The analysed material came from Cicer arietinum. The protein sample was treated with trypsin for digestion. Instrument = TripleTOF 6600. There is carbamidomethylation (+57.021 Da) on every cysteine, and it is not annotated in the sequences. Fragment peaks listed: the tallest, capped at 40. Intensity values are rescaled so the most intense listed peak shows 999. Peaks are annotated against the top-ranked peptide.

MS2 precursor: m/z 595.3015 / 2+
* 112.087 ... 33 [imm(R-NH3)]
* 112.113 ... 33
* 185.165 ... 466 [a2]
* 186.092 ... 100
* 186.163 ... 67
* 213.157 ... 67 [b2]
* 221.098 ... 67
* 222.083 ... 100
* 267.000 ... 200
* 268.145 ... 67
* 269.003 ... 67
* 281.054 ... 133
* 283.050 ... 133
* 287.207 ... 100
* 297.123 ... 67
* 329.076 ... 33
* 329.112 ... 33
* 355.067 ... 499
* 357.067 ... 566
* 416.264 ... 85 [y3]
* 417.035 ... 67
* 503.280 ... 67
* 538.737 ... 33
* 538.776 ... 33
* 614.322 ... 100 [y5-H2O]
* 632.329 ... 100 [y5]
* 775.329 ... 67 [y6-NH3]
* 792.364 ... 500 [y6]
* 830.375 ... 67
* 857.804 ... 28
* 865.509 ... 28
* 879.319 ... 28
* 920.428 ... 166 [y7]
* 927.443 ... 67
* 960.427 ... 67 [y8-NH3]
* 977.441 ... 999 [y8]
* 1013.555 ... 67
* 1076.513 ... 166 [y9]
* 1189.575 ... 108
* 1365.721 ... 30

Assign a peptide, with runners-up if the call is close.
LVGQCESLQR - confident